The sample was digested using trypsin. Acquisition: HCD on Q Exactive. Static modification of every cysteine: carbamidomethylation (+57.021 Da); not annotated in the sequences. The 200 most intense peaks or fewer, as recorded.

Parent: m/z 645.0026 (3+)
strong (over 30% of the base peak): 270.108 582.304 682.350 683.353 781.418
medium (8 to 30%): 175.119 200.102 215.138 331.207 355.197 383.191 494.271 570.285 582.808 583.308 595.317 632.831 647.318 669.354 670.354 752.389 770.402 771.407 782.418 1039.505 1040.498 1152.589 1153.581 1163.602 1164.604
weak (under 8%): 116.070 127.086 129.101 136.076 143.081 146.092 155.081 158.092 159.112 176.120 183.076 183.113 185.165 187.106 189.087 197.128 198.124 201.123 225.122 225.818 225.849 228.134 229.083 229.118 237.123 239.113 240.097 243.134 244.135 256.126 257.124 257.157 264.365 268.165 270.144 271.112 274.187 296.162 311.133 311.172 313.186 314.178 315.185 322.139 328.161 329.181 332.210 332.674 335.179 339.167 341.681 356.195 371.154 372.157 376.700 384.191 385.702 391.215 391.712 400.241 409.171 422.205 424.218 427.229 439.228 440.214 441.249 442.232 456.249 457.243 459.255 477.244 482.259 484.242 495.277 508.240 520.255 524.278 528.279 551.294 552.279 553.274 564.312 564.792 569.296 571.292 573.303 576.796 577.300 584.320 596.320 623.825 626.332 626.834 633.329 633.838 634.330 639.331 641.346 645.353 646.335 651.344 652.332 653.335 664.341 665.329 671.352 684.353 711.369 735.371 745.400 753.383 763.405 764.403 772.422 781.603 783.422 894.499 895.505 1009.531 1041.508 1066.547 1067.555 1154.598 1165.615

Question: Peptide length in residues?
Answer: Its length is 18 residues.

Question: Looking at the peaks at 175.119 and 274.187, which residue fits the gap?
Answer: Delta = 99.068; match: valine (V) (residue mass 99.068).

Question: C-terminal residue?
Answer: It is arginine (R).

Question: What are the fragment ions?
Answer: 127.09 PG-CO internal, 136.08 imm(Y), 155.08 PG internal, 158.09 y(1)-NH3, 159.11 VS-CO internal, 175.12 y(1), 176.12 y(1) isotope, 183.11 VT-H2O internal, 187.11 VS internal, 189.09 ST internal, 200.10 AQ internal, 201.12 VT internal, 215.14 a(2), 225.12 b(2)-H2O, 228.13 QV internal, 229.12 DI internal, 243.13 b(2), 244.14 b(2) isotope, 257.12 QQ internal, 257.16 y(2)-NH3, 270.11 PGD internal, 271.11 PGD internal isotope, 274.19 y(2), 296.16 b(3)-H2O, 311.17 QVT-H2O internal, 313.19 LAQ internal, 314.18 y(3)-NH3, 315.19 y(3)-NH3 isotope, 322.14 TYG internal, 328.16 AQQ internal, 329.18 QVT internal, 331.21 y(3), 332.21 y(3) isotope, 332.67 y(6)-H2O++, 341.68 y(6)++, 355.20 VTPG internal, 371.15 TPGD internal, 372.16 TPGD internal isotope, 383.19 PGDI internal, 384.19 PGDI internal isotope, 391.22 y(7)++, 409.17 STYG internal, 424.22 b(4)-H2O, 427.23 AQQV internal, 442.23 b(4), 457.24 QQVT internal, 477.24 y(4)-NH3, 482.26 PGDIV internal, 494.27 y(4), 495.28 y(4) isotope, 552.28 b(5)-H2O, 569.30 PGDIVS internal, 570.29 b(5), 571.29 b(5) isotope, 573.30 y(11)-H2O++, 582.30 y(11)++, 582.81 y(11)++ isotope, 583.31 y(11)++ 2nd isotope, 595.32 y(5), 596.32 y(5) isotope, 623.83 y(12)-H2O++, 632.83 y(12)++, 633.33 y(12)++ isotope, 639.33 p-NH3+++, 651.34 b(6)-H2O, 652.33 b(6)-NH3, 653.34 b(6)-NH3 isotope, 664.34 y(6)-H2O, 665.33 y(6)-NH3, 669.35 b(6), 670.35 b(6) isotope, 671.35 b(6) 2nd isotope, 682.35 y(6), 683.35 y(6) isotope, 684.35 y(6) 2nd isotope, 752.39 b(7)-H2O, 753.38 b(7)-NH3, 763.41 y(7)-H2O, 764.40 y(7)-NH3, 770.40 b(7), 771.41 b(7) isotope, 781.42 y(7), 782.42 y(7) isotope, 783.42 y(7) 2nd isotope, 894.50 y(8), 895.51 y(8) isotope, 1009.53 y(9), 1039.51 b(10), 1066.55 y(10), 1067.56 y(10) isotope, 1152.59 b(11), 1163.60 y(11), 1164.60 y(11) isotope, 1165.62 y(11) 2nd isotope

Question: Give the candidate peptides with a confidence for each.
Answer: ELAQQVTPGDIVSTYGVR
Confidence in the match: 0.99

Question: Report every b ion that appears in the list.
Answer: b2, b4, b5, b6, b7, b10 and b11.

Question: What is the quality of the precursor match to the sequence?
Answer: The error is -4.8 ppm, given a calculated m/z of 645.0057.

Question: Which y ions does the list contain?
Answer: y1, y2, y3, y4, y5, y6, y7, y8, y9, y10, y11 and y12.

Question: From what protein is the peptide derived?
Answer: Bromodomain-containing protein 7 (BRD7, Q9NPI1), residues 595 to 612.